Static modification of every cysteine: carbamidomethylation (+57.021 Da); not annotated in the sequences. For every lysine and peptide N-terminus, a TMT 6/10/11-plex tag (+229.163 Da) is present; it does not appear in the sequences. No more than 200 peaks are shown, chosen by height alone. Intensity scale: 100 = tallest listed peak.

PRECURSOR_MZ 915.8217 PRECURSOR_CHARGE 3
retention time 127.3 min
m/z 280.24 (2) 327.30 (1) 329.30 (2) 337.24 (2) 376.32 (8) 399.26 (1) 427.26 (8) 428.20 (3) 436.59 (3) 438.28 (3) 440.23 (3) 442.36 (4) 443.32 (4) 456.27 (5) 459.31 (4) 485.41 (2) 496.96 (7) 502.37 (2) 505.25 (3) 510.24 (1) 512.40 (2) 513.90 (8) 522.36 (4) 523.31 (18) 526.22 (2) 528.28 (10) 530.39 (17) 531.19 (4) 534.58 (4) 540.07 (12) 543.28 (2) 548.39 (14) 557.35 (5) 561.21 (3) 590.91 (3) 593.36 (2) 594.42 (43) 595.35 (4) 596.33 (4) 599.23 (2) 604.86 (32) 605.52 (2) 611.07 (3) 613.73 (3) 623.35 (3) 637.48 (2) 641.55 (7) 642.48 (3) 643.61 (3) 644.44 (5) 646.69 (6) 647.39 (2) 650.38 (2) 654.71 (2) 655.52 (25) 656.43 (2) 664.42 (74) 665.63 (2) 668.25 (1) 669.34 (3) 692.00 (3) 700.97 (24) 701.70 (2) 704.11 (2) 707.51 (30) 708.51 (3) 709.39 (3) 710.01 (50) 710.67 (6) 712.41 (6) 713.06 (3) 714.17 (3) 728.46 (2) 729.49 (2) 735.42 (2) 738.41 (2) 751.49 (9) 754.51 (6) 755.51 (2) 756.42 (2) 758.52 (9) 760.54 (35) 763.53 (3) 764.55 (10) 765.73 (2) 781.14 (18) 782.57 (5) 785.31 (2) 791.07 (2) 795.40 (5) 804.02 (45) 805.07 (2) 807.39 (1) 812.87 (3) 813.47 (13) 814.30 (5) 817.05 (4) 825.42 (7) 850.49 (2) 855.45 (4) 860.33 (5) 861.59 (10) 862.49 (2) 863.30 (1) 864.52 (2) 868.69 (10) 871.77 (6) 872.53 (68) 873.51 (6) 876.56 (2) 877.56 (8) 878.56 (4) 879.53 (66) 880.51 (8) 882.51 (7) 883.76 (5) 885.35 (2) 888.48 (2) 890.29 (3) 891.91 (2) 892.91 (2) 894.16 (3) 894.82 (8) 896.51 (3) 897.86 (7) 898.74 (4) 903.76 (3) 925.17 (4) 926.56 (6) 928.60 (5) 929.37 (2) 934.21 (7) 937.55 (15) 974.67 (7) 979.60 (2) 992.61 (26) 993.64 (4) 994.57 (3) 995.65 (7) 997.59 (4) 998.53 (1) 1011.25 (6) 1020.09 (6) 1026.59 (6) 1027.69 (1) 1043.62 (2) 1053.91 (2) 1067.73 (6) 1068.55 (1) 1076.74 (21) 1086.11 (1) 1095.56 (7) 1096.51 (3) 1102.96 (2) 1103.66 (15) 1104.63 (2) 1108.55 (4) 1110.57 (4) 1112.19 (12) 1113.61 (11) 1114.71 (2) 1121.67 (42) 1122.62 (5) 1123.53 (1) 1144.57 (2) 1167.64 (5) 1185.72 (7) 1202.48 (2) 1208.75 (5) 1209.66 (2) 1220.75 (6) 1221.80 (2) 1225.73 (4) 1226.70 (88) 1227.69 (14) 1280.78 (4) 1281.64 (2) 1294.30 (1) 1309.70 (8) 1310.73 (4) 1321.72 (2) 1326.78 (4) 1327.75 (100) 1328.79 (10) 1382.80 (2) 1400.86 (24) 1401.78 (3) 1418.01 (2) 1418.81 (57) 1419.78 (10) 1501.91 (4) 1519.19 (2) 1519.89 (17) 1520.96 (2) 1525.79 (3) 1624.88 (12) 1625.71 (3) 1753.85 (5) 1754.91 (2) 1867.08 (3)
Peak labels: 376.32 y1 +K, 523.31 y2 +M[+15.9949], 594.42 y3 +A, 707.51 y4 +L, 764.55 y5 +G, 879.53 y6 +N[+0.9840], 992.61 y7 +L, 1121.67 y8 +E, 1220.75 y9 +V, 1418.81 y11 +PT, 710.01 y11^2, 1519.89 y12 +T, 760.54 y12^2, 817.05 y13^2 +I, 937.55 y16^2 +PGS, 530.39 b3 +SNV, 644.44 b4 +N, 758.52 b5 +N, 872.53 b6 +N, 1026.59 b8 +PG, 1113.61 b9 +S, 1226.70 b10 +I, 1327.75 b11 +T, 664.42 b11^2, 1525.79 b13 +PT, 1624.88 b14 +V, 1753.85 b15 +E, 877.56 b15^2, 1867.08 b16 +L, 1020.09 b18^2 +N[+0.9840]G, 1076.74 b19^2 +L, 1112.19 b20^2 +A, 861.59 y6-H2O, 1400.86 y11-H2O, 700.97 y11-H2O^2, 751.49 y12-H2O^2, 855.45 b6-NH3, 1095.56 b9-H2O, 1309.70 b11-H2O, 655.52 b11-H2O^2, 804.02 b14-H2O^2, 868.69 b15-H2O^2, 595.35 y3 M+1, 708.51 y4 M+1, 765.73 y5 M+1, 862.49 y6-H2O M+1, 873.51 b6 M+1, 880.51 y6 M+1, 993.64 y7 M+1, 1027.69 b8 M+1, 1096.51 b9-H2O M+1, 1114.71 b9 M+1, 1122.62 y8 M+1, 1221.80 y9 M+1, 1227.69 b10 M+1, 1328.79 b11 M+1, 1419.78 y11 M+1, 1520.96 y12 M+1, 1625.71 b14 M+1, 1754.91 b15 M+1
Best match: SNVNNNPGSITPTVELN[+0.9840]GLAM[+15.9949]K
ID confidence: near certain
Also possible: none in contention
PTMs: deamidation on N17 and oxidation on M21
Chemical formula: C111[13C]8H199N29[15N]2O40S
Monoisotopic mass: 2744.4420 Da
Precursor error: +0.4 ppm
Bond coverage: 17 of 21
Protein: Double-stranded RNA-binding protein Staufen homolog 2 (STAU2, Q9NUL3)
Residues: 85-106
Species: Homo sapiens
Precursor neutral mass: 2744.443 Da
Stretches of unproven order: S1-V3, P7-G8, P12-T13

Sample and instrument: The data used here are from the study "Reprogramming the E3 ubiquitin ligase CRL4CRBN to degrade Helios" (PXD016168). The origin of the sample is Homo sapiens. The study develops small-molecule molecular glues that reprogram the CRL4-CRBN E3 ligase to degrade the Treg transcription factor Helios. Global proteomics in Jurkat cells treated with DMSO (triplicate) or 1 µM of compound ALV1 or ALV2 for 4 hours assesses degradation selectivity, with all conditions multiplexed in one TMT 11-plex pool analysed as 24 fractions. Experimental condition: run type: fraction series; strain: Jurkat; material: cells; health: T-cell acute lymphoblastic leukemia cell line; time: 4 hours; tmt channels: vehicle (DMSO) x3, ALV1 1 µM, ALV2 1 µM; fraction: 22. Digested with trypsin. The instrument was Orbitrap Fusion Lumos, and the fragmentation method was CID. Fragment tolerance: 0.5 m/z.